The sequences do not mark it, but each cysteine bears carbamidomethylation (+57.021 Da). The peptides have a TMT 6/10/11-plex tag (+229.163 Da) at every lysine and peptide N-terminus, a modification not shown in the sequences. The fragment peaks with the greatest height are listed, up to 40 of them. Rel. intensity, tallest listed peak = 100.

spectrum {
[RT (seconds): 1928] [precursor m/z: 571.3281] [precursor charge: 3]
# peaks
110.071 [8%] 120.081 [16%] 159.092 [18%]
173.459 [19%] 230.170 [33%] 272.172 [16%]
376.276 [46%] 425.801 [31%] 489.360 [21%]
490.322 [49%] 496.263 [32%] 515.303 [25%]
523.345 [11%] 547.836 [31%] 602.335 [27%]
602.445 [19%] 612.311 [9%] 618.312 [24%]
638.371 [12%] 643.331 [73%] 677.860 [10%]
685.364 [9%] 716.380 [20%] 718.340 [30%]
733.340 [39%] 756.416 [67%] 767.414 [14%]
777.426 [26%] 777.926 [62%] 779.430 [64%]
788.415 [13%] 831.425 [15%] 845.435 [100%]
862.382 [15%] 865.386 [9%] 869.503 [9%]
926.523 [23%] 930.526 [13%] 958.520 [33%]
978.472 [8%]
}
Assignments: none made
Interpretation: no confident match

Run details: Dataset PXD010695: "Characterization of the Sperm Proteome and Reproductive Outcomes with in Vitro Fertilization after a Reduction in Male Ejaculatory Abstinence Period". The sample derives from Homo sapiens. Conditions of this sample: material: sperm from semen; clinical group: normal. The proteins underwent trypsin digestion. These are HCD spectra acquired on Orbitrap Fusion.